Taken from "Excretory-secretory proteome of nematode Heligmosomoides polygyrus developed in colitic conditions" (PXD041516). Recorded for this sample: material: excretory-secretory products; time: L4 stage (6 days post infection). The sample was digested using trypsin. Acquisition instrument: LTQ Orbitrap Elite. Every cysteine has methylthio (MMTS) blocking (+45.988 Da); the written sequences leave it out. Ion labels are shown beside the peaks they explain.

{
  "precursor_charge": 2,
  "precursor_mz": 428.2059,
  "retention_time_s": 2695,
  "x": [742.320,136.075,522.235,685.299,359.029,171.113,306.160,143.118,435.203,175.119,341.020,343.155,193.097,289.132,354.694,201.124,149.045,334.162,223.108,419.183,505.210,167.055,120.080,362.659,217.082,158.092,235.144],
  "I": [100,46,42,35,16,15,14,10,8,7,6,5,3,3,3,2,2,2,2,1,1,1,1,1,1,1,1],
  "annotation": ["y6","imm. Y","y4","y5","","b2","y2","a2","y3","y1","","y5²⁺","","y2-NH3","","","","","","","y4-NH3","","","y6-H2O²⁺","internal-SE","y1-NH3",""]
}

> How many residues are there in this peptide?
A total of 7 residues.

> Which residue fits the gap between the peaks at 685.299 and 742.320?
Spacing 57.021 -> glycine (G), residue mass 57.021.

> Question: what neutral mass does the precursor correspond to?
The expression (m/z − 1.00728) × 2 evaluates to 854.397 Da.

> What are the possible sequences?
1) LGYSEMR	99%

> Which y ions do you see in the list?
y1, y2, y3, y4, y5 and y6.

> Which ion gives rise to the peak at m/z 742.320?
Peak m/z 742.320 -> y6: the last 6 residues (GYSEMR), charge 1+.

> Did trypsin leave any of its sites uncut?
There are none.

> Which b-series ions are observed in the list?
b2.